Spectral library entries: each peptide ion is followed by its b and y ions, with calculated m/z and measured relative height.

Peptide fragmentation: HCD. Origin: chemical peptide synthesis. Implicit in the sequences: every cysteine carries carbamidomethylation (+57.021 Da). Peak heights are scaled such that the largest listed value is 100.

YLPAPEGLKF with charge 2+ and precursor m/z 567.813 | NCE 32
• 166.0863 — 12 y1
• 277.1547 — 19 b2
• 294.1812 — 13 y2
• 345.6947 — 28 y6^2
• 374.2074 — 1 b3
• 381.2133 — 3 y7^2
• 407.2653 — 1 y3
• 429.7396 — 42 y8^2
• 464.2867 — 9 y4
• 486.2816 — 2 y9^2
• 593.3293 — 4 y5
• 690.3821 — 100 y6
• 761.4192 — 19 y7
• 841.4454 — 1 b8
• 858.4720 — 91 y8
• 969.5404 — 2 b9

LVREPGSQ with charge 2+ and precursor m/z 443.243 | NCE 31
• 147.0764 — 100 y1
• 213.1598 — 35 b2
• 234.1084 — 41 y2
• 369.2609 — 20 b3
• 498.3035 — 43 b4
• 652.3777 — 92 b6
• 673.3264 — 98 y6
• 739.4097 — 82 b7
• 772.3948 — 39 y7

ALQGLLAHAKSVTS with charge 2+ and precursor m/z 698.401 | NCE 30
• 106.0499 — 11 y1
• 185.1284 — 77 b2
• 207.0975 — 100 y2
• 306.1660 — 5 y3
• 313.1870 — 60 b3
• 370.2085 — 78 b4
• 483.2926 — 56 b5
• 502.3060 — 10 b10^2
• 513.8007 — 6 y10^2
• 521.2930 — 41 y5
• 542.3115 — 26 y11^2
• 545.8220 — 57 b11^2
• 592.3301 — 54 y6
• 595.3562 — 52 b12^2
• 596.3766 — 25 b6
• 606.3408 — 79 y12^2
• 645.8801 — 43 b13^2
• 662.8828 — 28 y13^2
• 667.4138 — 18 b7
• 729.3890 — 81 y7
• 800.4261 — 97 y8
• 804.4727 — 30 b8
• 875.5098 — 36 b9
• 913.5101 — 89 y9
• 1003.6047 — 21 b10
• 1026.5942 — 17 y10
• 1083.6157 — 91 y11
• 1090.6367 — 15 b11
• 1189.7052 — 25 b12
• 1211.6743 — 23 y12

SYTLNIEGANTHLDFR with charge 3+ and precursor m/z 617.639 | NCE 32
• 175.1190 — 30 y1
• 251.1026 — 50 b2
• 322.1874 — 100 y2
• 352.1503 — 38 b3
• 437.2143 — 20 y3
• 451.7276 — 10 y7^2
• 487.2462 — 10 y8^2
• 515.7569 — 28 y9^2
• 550.2984 — 30 y4
• 580.2782 — 42 y10^2
• 636.8202 — 38 y11^2
• 687.3573 — 26 y5
• 693.8417 — 28 y12^2
• 750.3837 — 18 y13^2
• 788.4050 — 20 y6
• 800.9075 — 10 y14^2
• 902.4479 — 24 y7
• 973.4850 — 14 y8
• 1030.5065 — 60 y9
• 1159.5491 — 54 y10

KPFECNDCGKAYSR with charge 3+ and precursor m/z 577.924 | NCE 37
• 175.1190 — 20 y1
• 226.1550 — 13 b2
• 262.1510 — 20 y2
• 312.6768 — 4 y5^2
• 341.1876 — 5 y6^2
• 373.2234 — 5 b3
• 421.2029 — 26 y7^2
• 425.2143 — 41 y3
• 446.1869 — 1 b7^2
• 478.7164 — 3 y8^2
• 496.2514 — 100 y4
• 502.2660 — 5 b4
• 535.7378 — 7 y9^2
• 615.7532 — 29 y10^2
• 624.3464 — 16 y5
• 662.2966 — 4 b5
• 680.2744 — 24 y11^2
• 681.3679 — 43 y6
• 735.8107 — 3 b12^2
• 753.8087 — 29 y12^2
• 776.3396 — 3 b6
• 802.3350 — 29 y13^2
• 841.3985 — 36 y7
• 891.3665 — 10 b7
• 956.4254 — 17 y8
• 1051.3972 — 1 b8
• 1070.4684 — 20 y9
• 1108.4187 — 4 b9
• 1230.4990 — 22 y10
• 1359.5416 — 14 y11
• 1506.6100 — 5 y12

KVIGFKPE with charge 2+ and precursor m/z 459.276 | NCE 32
• 228.1707 — 17 b2
• 245.1132 — 100 y2
• 341.2547 — 10 b3
• 373.2082 — 30 y3
• 520.2766 — 7 y4
• 545.3446 — 13 b5
• 577.2980 — 37 y5
• 673.4396 — 10 b6
• 690.3821 — 80 y6
• 789.4505 — 20 y7

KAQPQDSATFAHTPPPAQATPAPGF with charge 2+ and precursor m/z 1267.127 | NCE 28
• 320.1605 — 100 y3
• 328.1979 — 20 b3
• 391.1976 — 6 y4
• 488.2504 — 56 y5
• 553.3093 — 2 b5
• 589.2980 — 18 y6
• 660.3351 — 2 y7
• 668.3362 — 26 b6
• 755.3682 — 4 b7
• 789.3890 — 4 b15^2
• 826.4053 — 4 b8
• 837.9153 — 2 b16^2
• 873.4339 — 4 b17^2
• 927.4531 — 4 b9
• 937.4632 — 10 b18^2
• 956.4836 — 6 y10
• 972.9818 — 14 b19^2
• 1023.5056 — 42 b20^2
• 1053.5364 — 12 y11
• 1072.0320 — 4 b21^2
• 1074.5215 — 4 b10
• 1103.5319 — 4 y22^2
• 1107.5505 — 58 b22^2
• 1145.5586 — 8 b11
• 1150.5891 — 86 y12
• 1184.5876 — 6 b24^2
• 1251.6368 — 6 y13
• 1282.6174 — 10 b12
• 1383.6652 — 42 b13

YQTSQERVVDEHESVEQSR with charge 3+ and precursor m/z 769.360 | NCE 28
• 292.1292 — 38 b2
• 486.2307 — 25 y8^2
• 550.7520 — 50 y9^2
• 705.3526 — 50 y6
• 736.8419 — 25 b12^2
• 801.3632 — 50 b13^2
• 834.3952 — 50 y7
• 957.4510 — 25 y16^2
• 1007.9749 — 100 y17^2
• 1206.5750 — 38 b10

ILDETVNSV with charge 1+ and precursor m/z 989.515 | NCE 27
• 205.1183 — 3 y2
• 227.1754 — 13 b2
• 319.1612 — 26 y3
• 342.2024 — 35 b3
• 418.2296 — 13 y4
• 471.2449 — 41 b4
• 519.2773 — 28 y5
• 572.2926 — 85 b5
• 648.3199 — 9 y6
• 671.3610 — 100 b6
• 763.3469 — 7 y7
• 785.4039 — 57 b7
• 872.4360 — 59 b8
• 876.4309 — 6 y8